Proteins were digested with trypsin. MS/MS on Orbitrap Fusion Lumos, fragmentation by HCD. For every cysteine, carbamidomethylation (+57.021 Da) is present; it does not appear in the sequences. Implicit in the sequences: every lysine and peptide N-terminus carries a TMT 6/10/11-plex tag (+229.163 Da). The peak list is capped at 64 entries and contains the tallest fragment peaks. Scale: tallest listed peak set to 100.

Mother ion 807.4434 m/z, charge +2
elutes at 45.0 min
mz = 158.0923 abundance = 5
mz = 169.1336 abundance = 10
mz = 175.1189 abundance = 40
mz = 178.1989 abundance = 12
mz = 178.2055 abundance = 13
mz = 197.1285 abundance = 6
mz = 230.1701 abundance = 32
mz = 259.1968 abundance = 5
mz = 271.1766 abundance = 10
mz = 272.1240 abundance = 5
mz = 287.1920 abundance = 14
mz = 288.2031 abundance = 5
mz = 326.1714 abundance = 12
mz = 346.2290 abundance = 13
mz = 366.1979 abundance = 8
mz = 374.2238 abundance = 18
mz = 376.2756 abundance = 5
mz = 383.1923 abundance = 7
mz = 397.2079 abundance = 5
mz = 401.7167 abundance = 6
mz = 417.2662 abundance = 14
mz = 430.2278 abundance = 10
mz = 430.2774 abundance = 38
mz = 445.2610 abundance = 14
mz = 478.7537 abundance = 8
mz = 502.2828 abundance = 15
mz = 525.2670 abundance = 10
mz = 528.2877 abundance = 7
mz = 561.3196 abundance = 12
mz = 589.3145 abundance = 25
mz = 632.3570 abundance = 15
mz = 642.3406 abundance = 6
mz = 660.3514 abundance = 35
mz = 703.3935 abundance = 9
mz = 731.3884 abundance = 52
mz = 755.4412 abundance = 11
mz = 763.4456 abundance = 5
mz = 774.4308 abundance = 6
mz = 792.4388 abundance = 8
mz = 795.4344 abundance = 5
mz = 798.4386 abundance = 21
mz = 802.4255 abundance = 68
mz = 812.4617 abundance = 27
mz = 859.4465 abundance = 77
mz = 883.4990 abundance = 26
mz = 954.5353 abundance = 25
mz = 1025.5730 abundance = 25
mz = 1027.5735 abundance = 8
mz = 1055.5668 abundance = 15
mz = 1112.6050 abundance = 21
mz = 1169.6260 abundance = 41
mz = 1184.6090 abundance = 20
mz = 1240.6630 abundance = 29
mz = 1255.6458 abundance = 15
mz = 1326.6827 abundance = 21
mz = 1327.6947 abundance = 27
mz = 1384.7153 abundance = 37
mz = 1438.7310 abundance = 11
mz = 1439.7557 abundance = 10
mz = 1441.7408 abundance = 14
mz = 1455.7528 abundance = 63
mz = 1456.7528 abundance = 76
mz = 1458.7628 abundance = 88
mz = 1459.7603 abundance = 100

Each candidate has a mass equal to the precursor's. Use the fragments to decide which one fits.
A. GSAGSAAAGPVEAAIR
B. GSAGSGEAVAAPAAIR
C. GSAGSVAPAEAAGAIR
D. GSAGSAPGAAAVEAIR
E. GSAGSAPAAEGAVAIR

Final answer: A, GSAGSAAAGPVEAAIR. b and y ions matched to peaks: 26 for A, 17 for B, 15 for C, 17 for D and 17 for E.

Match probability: 0.99
Annotated peaks:
- y1-NH3, 158.09
- internal PV-CO, 169.13
- y1, 175.12
- internal PV, 197.13
- cleaved tag, 230.17
- a1, 259.20
- y2-NH3, 271.18
- internal EAA, 272.12
- b1, 287.19
- y2, 288.20
- internal PVE, 326.17
- a2, 346.23
- b2, 374.22
- internal GPVE, 383.19
- internal PVEA, 397.21
- a3, 417.27
- y4, 430.28
- b3, 445.26
- b4, 502.28
- a5, 561.32
- b5, 589.31
- a6, 632.36
- b6-H2O, 642.34
- b6, 660.35
- a7, 703.39
- b7, 731.39
- y7, 755.44
- a8, 774.43
- y8-NH3, 795.43
- precursor-H2O(2+), 798.44
- b8, 802.43
- y8, 812.46
- b9, 859.45
- y9, 883.50
- y10, 954.54
- y11, 1025.57
- a11, 1027.57
- b11, 1055.57
- y12, 1112.61
- y13, 1169.63
- b12, 1184.61
- y14, 1240.66
- b13, 1255.65
- b14, 1326.68
- y15, 1327.69
- b15, 1439.76